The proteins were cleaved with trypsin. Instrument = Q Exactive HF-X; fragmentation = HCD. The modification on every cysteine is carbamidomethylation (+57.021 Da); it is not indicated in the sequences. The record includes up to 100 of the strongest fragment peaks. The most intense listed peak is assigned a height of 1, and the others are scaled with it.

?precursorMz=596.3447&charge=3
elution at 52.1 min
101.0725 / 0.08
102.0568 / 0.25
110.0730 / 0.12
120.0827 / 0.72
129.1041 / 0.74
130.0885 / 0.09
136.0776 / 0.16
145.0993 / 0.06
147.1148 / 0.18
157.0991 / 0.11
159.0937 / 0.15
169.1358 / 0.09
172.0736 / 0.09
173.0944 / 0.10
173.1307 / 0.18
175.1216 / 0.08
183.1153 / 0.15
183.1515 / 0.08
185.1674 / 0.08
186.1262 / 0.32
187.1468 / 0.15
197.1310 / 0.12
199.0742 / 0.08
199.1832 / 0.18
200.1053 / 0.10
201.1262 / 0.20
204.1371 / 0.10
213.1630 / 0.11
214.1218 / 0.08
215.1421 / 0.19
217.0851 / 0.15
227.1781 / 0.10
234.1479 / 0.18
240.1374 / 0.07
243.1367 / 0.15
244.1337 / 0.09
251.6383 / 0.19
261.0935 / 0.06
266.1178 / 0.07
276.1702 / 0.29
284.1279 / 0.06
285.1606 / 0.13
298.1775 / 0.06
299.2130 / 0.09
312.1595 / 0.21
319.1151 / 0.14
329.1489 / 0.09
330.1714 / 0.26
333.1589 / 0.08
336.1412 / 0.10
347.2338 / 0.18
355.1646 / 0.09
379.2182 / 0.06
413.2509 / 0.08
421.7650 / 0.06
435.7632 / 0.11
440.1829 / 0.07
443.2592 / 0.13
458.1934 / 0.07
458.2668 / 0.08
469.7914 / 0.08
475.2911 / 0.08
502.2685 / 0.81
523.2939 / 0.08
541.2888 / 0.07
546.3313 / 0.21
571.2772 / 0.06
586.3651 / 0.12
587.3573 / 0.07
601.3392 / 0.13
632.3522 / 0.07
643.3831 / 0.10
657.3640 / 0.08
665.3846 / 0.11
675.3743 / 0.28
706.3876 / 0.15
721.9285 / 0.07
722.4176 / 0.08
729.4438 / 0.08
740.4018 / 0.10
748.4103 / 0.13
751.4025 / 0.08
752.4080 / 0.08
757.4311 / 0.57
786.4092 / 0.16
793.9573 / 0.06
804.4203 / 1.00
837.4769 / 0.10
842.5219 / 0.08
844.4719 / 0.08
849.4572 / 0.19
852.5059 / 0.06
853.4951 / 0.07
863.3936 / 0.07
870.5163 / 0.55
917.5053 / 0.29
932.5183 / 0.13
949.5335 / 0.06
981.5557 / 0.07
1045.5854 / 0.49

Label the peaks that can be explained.
101.0725 = imm Q | 102.0568 = imm E | 129.1041 = y1-H2O | 130.0885 = y1-NH3 | 147.1148 = y1 | 234.1479 = y2 | 244.1337 = int(VGS) | 285.1606 = int(IGN) | 329.1489 = int(EAQ) | 347.2338 = y3 | 379.2182 = b8++ | 435.7632 = b9++ | 458.1934 = int(EEAQ) | 458.2668 = y4-NH3 | 475.2911 = y4 | 546.3313 = y5 | 586.3651 = b6 | 643.3831 = b7 | 657.3640 = y6-H2O | 675.3743 = y6 | 740.4018 = b8-NH3 | 757.4311 = b8 | 786.4092 = y7-H2O | 804.4203 = y7 | 842.5219 = a9 | 852.5059 = b9-H2O | 853.4951 = b9-NH3 | 870.5163 = b9 | 917.5053 = y8

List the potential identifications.
KVGSTIGNLIEEAQLSK
Chance of being right: 0.99

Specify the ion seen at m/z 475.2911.
That's y4 at m/z 475.2911, in other words the last 4 residues (QLSK), charge 1+.

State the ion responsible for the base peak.
m/z 804.4203 is y7: the last 7 residues (EEAQLSK), charge 1+.

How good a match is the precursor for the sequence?
We calculate m/z 596.3352, so the error is +16.0 ppm.

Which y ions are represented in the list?
y1, y2, y3, y4, y5, y6, y7 and y8.